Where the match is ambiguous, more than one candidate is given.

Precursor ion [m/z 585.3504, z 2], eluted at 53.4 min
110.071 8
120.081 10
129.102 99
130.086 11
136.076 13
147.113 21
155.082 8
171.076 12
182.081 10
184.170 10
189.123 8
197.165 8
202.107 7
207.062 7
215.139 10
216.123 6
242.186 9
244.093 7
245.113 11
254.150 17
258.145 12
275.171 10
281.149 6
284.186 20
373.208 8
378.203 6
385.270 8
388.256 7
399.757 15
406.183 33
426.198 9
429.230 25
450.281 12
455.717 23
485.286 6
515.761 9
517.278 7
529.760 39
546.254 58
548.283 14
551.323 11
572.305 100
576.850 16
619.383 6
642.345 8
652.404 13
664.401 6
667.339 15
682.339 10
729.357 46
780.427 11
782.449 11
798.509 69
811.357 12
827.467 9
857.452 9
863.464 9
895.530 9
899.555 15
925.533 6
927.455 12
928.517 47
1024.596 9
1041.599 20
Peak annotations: y1-H2O 129.102 | y1-NH3 130.086 | immonium Y 136.076 | y1 147.113 | y2-NH3 258.145 | y2 275.171 | y3 388.256 | y4 551.323 | b5 619.383 | b6 782.449 | b7 895.530
Proposed sequence: ILTYKYLQK (90%)
Mods: none
Molecular formula: C57H92N12O14
Mass error: +0.6 ppm
Matched intensity: 19%
Bond coverage: 4 of 8
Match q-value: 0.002
Protein: Mast/stem cell growth factor receptor Kit (KIT, P10721)
Protein positions: 542-550
Taxon: Homo sapiens
Neutral mass: 1168.686 Da

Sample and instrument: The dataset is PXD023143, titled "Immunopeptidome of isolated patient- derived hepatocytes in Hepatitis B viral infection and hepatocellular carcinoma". The biological material was derived from Homo sapiens. The study maps HLA class I peptides presented by primary hepatocytes isolated from liver tissue of patients with HBV infection and/or hepatocellular carcinoma, to find HBV-derived and tumour-associated antigen peptides for immunotherapy. Hepatocytes from tumour-free and tumour tissues were isolated without perfusion, HLA-I complexes were immunoprecipitated, and the eluted peptides were identified by LC-MS/MS. The sample: extract: HLA-I bound peptides (immunoprecipitation). Enzyme field: none; sample not digested. Spectra from Orbitrap Fusion Lumos, fragmentation method HCD.